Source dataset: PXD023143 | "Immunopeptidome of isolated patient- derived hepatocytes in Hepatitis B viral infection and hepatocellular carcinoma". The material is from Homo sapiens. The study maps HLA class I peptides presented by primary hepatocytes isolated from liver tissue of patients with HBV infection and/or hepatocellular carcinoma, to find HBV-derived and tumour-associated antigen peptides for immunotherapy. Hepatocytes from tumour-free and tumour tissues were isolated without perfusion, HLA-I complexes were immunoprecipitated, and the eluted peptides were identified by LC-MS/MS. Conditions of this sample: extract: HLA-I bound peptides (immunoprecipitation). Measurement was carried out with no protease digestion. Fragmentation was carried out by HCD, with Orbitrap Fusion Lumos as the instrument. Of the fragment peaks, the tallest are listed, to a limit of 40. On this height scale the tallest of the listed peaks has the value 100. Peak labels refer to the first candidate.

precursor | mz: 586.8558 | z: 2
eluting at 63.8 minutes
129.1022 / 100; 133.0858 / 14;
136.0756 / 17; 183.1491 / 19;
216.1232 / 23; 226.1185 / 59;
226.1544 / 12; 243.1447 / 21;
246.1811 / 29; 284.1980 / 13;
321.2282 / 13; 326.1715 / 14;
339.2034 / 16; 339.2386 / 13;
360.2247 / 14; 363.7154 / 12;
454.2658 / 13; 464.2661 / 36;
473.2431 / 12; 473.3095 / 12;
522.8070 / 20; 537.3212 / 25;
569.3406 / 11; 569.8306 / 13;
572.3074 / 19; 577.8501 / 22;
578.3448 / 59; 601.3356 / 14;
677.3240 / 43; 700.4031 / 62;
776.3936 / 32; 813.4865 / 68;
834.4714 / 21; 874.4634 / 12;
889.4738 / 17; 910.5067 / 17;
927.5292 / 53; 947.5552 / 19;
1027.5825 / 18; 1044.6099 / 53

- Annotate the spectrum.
  - 226.15: b2
- 243.14: int. NK
- 246.18: y2
- 321.23: b3-H2O
- 326.17: int. PID
- 339.24: b3
- 360.22: y3
- 454.27: b4
- 464.27: b8++
- 473.31: y4
- 522.81: y9++
- 572.31: int. PIDFV
- 577.85: precursor-H2O++
- 578.34: precursor-NH3++
- 601.34: b5
- 700.40: b6
- 813.49: b7
- 834.47: y7
- 910.51: b8-NH3
- 927.53: b8
- 947.56: y8
- 1027.58: y9-NH3
- 1044.61: y9

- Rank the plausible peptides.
  KPIDFVLNKV
Certainty: near certain, 99%

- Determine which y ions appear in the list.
  y2, y3, y4, y7, y8 and y9.